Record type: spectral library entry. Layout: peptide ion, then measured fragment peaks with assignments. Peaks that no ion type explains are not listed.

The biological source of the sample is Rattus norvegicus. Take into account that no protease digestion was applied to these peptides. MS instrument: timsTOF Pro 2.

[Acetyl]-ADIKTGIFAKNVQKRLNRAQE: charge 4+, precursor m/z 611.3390
m_z:342.160; height:1; ann:b3
m_z:400.250; height:1; ann:internal IKTG
m_z:526.048; height:1; ann:y18 4+
m_z:628.329; height:4; ann:b6
m_z:669.865; height:2; ann:y11-NH3 2+
m_z:741.407; height:3; ann:b7
m_z:888.479; height:1; ann:b8
m_z:1221.668; height:3; ann:parent 2+
m_z:1241.694; height:4; ann:y10
m_z:1355.731; height:21; ann:y11
m_z:1465.820; height:2; ann:y12-H2O
m_z:1483.835; height:19; ann:y12
m_z:1537.834; height:3; ann:y13-NH3
m_z:1554.866; height:13; ann:y13
m_z:1684.915; height:2; ann:y14-NH3
m_z:1701.931; height:17; ann:y14
m_z:1872.041; height:3; ann:y16
m_z:2084.183; height:3; ann:y18-NH3
m_z:2101.181; height:17; ann:y18
m_z:2214.267; height:9; ann:y19
m_z:2329.293; height:15; ann:y20
m_z:2442.337; height:100; ann:parent
How sure: near certain, 99%